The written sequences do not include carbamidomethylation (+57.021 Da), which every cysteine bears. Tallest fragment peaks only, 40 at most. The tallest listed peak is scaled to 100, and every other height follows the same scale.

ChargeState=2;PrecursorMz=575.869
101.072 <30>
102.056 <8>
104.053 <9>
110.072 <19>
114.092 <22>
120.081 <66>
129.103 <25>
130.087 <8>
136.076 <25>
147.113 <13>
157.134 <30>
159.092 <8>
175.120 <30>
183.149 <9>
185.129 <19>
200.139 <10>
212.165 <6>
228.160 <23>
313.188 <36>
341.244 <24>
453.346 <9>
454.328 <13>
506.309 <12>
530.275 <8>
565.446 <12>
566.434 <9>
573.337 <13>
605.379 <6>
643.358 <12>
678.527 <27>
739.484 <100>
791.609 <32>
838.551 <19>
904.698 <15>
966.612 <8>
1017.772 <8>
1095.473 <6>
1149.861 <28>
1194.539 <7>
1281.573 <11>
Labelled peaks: y1 at 175.120; y6 at 739.484; y7 at 838.551; y8 at 966.612; b2 at 185.129; b3 at 313.188; a2 at 157.134; immonium Q at 101.072
What it could be: {"ALQVPLLQLR": "90%"}
Chemical formula: C53H95N15O13
Intensity explained: 35%
Bonds covered: 4 of 9
Species: Trypanosoma brucei

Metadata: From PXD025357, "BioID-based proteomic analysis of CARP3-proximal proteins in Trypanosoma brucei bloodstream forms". Organism: Trypanosoma brucei. Experimental condition: material: cells; time: bloodstream form. For digestion, trypsin was used. Instrument = Q Exactive. Fragment m/z values are singly charged equivalents where a charge could be assigned, and as recorded otherwise.